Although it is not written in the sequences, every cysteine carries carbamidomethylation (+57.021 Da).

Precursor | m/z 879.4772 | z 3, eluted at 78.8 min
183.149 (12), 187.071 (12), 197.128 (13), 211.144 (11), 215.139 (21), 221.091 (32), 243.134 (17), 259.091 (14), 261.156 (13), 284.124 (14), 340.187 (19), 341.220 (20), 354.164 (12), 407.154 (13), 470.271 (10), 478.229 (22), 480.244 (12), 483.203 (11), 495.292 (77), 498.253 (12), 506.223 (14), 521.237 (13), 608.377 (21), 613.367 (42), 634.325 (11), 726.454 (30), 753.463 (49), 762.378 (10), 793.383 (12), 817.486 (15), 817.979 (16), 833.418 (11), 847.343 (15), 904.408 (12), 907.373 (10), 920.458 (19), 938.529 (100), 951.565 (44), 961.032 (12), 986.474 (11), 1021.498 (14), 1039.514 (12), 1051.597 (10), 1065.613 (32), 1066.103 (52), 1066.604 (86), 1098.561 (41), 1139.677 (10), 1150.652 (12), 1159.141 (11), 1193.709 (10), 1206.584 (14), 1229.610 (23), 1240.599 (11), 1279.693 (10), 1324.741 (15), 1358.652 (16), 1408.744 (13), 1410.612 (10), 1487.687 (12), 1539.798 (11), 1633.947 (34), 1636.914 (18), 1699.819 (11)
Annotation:
- y3+ +PPK, 341.22
- y5+ +PG, 495.29
- y6+ +L, 608.38
- y9+ +PFV, 951.57
- y10+ +N, 1065.61
- y11+ +K, 1193.71
- y12+ +M, 1324.74
- y15+ +PVL, 1633.95
- y15++, 817.49
- y18++ +ESA, 961.03
- y20++ +PL, 1066.10
- y22++ +GE, 1159.14
- b2+ +YG, 221.09
- b5+ +VGE, 506.22
- a5+, 478.23
- internal GEP, 284.12
- internal EPL, 340.19
- internal PLESA, 498.25
- y20++ isotope, 1066.60
Candidate: YGVGEPLESAPVLMKNPFVLPGPPK
Match probability: 99%
Modified residues: none
Theoretical neutral mass: 2635.4084 Da
Error: +0.5 ppm
Explained intensity: 41%
Cleavages seen: 12 of 24
Source protein: Titin (Ttn, A2ASS6)
Protein positions: 25588-25612
Protein's organism: Mus musculus
Neutral mass: 2635.410 Da
Likely also present: ELEEISERLEEAGGATSAQIEMNK (3+), giving b2+ 243.13, y2+ 261.16, y4+ 521.24, y5+ 634.33, y6+ 762.38, y7+ 833.42, b8+ 986.47, y9+ 1021.50, y12+ 1206.58

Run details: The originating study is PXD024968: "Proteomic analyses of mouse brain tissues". The sample comes from Mus musculus. Protease for the digest: trypsin. Instrument = Q Exactive HF; fragmentation = HCD.